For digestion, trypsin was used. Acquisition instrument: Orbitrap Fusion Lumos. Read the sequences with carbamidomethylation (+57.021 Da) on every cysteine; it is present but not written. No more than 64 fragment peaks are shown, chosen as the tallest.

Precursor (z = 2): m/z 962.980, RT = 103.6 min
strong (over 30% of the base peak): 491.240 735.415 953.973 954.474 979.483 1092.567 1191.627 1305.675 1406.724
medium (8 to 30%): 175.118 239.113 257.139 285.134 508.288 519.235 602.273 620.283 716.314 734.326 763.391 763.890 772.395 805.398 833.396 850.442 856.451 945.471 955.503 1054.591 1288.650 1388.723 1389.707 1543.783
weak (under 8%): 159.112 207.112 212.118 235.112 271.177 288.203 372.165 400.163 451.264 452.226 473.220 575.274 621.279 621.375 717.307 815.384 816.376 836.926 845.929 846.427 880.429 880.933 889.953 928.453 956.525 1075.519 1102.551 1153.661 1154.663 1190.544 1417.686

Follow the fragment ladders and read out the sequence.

For the precursor at m/z 962.980 in charge state 2+, the neutral mass is 1923.945 Da.

We read the y series from the C-terminus, starting from water plus a proton (19.018):
y1 175.118: +156.100 = R
y2 288.203: +113.085 = L/I
y3 451.264: +163.061 = Y
y4 508.288: +57.024 = G
y5 621.375: +113.087 = L/I
y6 735.415: +114.040 = N
y7 850.442: +115.027 = D
y8 979.483: +129.041 = E
y9 1092.567: +113.084 = L/I
y10 1191.627: +99.060 = V
y11 1305.675: +114.048 = N
y12 1406.724: +101.049 = T
y13 1543.783: +137.059 = H
Intact peptide (MH+) less the final y ion: 381.17 = a gap that this step does not resolve

Start at 1.007 (a proton) and follow the b series from the N-terminus:
b(n) 519.235: +518.228 = a gap that this step does not resolve
b(n) 620.283: +101.048 = T
b(n) 734.326: +114.043 = N
b(n) 833.396: +99.070 = V
b(n) 1075.519: +242.123 = tentatively E + L/I, or K + N, order unknown
b(n) 1190.544: +115.025 = D
b(n) 1417.686: +227.142 = tentatively A + R, or L/I + N, or Q + V, order unknown

Reading, N- to C-terminus: <gap 381.17>HTNVLEDNLGYLR (unresolved stretches are given as masses). L stands for leucine or isoleucine, which have the same mass.

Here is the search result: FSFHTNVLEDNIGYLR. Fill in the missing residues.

- FSF: calculated 381.169, observed 381.17
Calculated mass 1923.948 Da; observed 1923.945 Da.

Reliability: near certain
Fragment assignments: y12 = 1406.724, y9 = 1092.567, y11 = 1305.675, parent-NH3++ = 954.474, y6 = 735.415, y8 = 979.483, y10 = 1191.627, a4 = 491.240, parent-H2O++ = 953.973, y13-NH3++ = 763.890, y13++ = 772.395, y7 = 850.442, b4 = 519.235, y13-H2O++ = 763.391, y1 = 175.118, b7 = 833.396, b5 = 620.283, internal FH = 285.134, y4 = 508.288, internal HT = 239.113, y13 = 1543.783, y12-H2O = 1388.723, b6-H2O = 716.314, y11-NH3 = 1288.650, internal FH-CO = 257.139, y12-NH3 = 1389.707, b6 = 734.326, b5-H2O = 602.273, a7 = 805.398, y15-NH3++ = 880.933, y2 = 288.203, b7-H2O = 815.384, y14++ iso1 = 846.427, b9 = 1075.519, y14-H2O++ = 836.926, b10 = 1190.544, y5 = 621.375, internal HTNV = 452.226, b12 = 1417.686, b7-NH3 = 816.376, y14++ = 845.929, a2 = 207.112, y2-NH3 = 271.177, internal SFH = 372.165, y3 = 451.264